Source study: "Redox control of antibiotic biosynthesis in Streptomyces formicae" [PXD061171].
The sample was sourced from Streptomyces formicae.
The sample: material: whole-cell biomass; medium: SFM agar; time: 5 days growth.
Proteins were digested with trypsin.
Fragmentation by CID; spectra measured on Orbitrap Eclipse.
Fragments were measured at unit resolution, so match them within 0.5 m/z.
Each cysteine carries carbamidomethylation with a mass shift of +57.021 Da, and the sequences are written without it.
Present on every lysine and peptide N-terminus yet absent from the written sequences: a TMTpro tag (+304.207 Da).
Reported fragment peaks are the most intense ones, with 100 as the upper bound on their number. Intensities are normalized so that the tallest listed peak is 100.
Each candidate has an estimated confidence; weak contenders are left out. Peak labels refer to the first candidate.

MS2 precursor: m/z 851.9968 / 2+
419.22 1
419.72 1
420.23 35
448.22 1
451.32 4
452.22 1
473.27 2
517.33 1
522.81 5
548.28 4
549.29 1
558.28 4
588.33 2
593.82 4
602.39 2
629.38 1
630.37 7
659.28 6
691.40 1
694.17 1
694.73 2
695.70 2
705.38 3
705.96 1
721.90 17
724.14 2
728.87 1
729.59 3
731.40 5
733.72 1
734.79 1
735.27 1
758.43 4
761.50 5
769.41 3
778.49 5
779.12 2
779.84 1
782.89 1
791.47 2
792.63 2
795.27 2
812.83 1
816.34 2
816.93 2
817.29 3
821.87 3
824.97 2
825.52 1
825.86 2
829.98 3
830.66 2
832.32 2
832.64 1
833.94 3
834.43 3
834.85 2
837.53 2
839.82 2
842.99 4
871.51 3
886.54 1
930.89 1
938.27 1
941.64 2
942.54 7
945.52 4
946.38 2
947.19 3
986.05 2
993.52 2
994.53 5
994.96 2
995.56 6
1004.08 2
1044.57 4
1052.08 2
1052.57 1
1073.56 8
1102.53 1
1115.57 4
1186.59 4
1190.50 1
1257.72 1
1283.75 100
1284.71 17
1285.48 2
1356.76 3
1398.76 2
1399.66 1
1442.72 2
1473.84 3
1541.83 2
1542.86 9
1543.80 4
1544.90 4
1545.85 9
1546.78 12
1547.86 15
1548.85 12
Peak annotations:
m/z 588.33: y6
m/z 659.28: y7
m/z 758.43: y8
m/z 871.51: y9
m/z 942.54: y10
m/z 1073.56: y11
m/z 593.82: y12 2+
m/z 1283.75: y13
m/z 420.23: b1
m/z 630.37: b3
m/z 761.50: b4
m/z 945.52: b6
m/z 1044.57: b7
m/z 1115.57: b8
m/z 1356.76: b11
m/z 842.99: precursor-H2O 2+
m/z 946.38: b6 iso1
m/z 1284.71: y13 iso1
ID: DPLMALVAAAVTAR (prob. 99%)
Modifications: only the fixed ones | Chemical formula: C69[13C]7H132N18[15N]2O21S | Precursor error: +1.1 ppm | Share of listed intensity explained: 47% | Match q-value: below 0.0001 | Species: Streptomyces formicae | Precursor neutral mass: 1701.979 Da | Order not shown by the fragments: A9-V11, T12-R14